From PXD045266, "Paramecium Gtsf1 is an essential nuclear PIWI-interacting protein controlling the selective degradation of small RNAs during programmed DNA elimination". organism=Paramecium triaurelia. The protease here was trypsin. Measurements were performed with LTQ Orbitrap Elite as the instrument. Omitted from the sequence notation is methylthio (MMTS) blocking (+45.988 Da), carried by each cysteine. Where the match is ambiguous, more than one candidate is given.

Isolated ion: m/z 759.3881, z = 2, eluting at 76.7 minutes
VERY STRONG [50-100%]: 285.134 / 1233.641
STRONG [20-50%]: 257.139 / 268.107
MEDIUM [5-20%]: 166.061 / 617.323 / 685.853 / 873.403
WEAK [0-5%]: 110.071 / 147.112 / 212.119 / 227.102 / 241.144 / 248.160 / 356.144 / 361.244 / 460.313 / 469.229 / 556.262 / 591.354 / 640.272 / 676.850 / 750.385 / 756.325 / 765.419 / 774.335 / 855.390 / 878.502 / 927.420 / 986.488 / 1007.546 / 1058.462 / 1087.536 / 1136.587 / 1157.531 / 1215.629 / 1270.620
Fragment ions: 1233.641 -> y11, 285.134 -> b2, 257.139 -> a2, 617.323 -> y11 2+, 685.853 -> y12 2+, 765.419 -> y7, 248.160 -> y2, 1007.546 -> y9, 1157.531 -> b10, 1136.587 -> y10, 676.850 -> y12-H2O 2+, 1215.629 -> y11-H2O, 361.244 -> y3, 356.144 -> internal PEE, 469.229 -> internal PEEI, 878.502 -> y8, 1058.462 -> b9, 1270.620 -> b11, 460.313 -> y4, 110.071 -> Imm-H, 147.112 -> y1, 227.102 -> internal PE, 750.385 -> p-H2O 2+, 640.272 -> b5, 591.354 -> y5, 927.420 -> b8, 556.262 -> internal PEEIS
Sequences that fit:
* FHPEEISSMVLTK	0.99
Measured neutral mass: 1516.762 Da